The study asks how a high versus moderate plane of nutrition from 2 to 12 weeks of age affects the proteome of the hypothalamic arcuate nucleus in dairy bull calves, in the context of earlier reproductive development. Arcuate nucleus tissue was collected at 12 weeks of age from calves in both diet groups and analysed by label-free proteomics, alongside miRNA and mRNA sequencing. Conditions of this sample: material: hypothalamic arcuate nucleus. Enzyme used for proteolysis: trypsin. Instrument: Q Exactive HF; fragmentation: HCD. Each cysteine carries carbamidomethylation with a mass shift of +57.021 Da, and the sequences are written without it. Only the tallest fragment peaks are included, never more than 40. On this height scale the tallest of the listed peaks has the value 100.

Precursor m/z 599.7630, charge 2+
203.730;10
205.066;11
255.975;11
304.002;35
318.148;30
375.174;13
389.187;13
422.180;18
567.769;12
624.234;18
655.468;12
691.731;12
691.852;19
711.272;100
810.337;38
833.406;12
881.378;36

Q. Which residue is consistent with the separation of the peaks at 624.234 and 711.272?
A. Measured gap 87.038 versus residue mass 87.032: a match to serine (S).

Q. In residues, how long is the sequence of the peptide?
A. 11 residues long.

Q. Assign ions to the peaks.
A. y3 (422.180) | y5 (624.234) | y6 (711.272) | y7 (810.337) | y8 (881.378) | b3 (318.148) | b4 (389.187) | internal-GM[Oxidation] (205.066)

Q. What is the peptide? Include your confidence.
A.
- LGM[Oxidation]AVSSDSCR [99%]